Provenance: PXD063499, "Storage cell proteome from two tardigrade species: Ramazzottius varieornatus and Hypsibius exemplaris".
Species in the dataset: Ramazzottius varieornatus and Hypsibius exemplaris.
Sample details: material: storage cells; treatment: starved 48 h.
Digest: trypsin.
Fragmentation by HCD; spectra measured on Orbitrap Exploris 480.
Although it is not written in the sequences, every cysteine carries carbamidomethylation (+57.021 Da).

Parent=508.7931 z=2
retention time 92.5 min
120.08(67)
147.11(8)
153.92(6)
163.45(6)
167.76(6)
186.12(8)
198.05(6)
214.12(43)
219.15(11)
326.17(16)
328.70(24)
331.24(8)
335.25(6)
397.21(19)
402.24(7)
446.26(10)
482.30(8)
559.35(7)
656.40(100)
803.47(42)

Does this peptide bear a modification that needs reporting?
No, none to report.

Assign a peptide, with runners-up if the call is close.
#1 GGVFPLDALK - 99%

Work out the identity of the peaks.
imm(F) at 120.08, y1 at 147.11, a3 at 186.12, b3 at 214.12, int PLD at 326.17, y6^2 at 328.70, y3 at 331.24, int PLDA at 397.21, y7^2 at 402.24, y4 at 446.26, y5 at 559.35, y6 at 656.40, y7 at 803.47

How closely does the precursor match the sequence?
The calculated m/z equals 508.7924; accordingly, the error equals +1.4 ppm.

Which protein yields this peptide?
Chorion peroxidase (RvY_08671-1, A0A1D1V6M2, Ramazzottius varieornatus), residues 841 to 850.

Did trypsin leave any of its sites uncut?
It has none.